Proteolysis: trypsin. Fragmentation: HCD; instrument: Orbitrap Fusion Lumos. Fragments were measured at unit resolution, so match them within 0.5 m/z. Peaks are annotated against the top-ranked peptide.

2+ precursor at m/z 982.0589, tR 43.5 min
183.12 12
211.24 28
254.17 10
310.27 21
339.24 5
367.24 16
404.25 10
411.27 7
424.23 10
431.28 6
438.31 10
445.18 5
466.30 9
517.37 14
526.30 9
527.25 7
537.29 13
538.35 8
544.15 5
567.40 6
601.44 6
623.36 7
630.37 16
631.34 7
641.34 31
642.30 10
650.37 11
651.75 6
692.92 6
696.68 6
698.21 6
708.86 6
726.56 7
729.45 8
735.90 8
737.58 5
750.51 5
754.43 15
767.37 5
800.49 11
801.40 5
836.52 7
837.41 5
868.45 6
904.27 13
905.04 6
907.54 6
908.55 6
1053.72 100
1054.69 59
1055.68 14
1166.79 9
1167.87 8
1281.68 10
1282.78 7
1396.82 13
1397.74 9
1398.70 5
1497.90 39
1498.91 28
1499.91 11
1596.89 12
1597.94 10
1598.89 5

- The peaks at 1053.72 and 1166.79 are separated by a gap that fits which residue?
  It works out to 113.07, which fits leucine or isoleucine (L/I) (residue mass 113.08).

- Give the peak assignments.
  404.25: y4; 517.37: y5 +I; 630.37: y6 +I; 729.45: y7 +V; 800.49: y8 +A; 1053.72: y11 +PGV; 1166.79: y12 +I; 1281.68: y13 +D; 641.34: y13^2; 1396.82: y14 +D; 1497.90: y15 +T; 1596.89: y16 +V; 904.27: y18^2 +PL; 254.17: b3 +GVP; 367.24: b4 +L; 466.30: b5 +V; 567.40: b6 +T; 339.24: a4; 438.31: a5; 631.34: y6 isotope; 801.40: y8 isotope; 1054.69: y11 isotope; 1282.78: y13 isotope; 1397.74: y14 isotope; 1498.91: y15 isotope; 1597.94: y16 isotope

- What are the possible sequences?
  GVPLVTDDIPGVAVIIGEAK 0.99

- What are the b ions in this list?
  b3, b4, b5 and b6.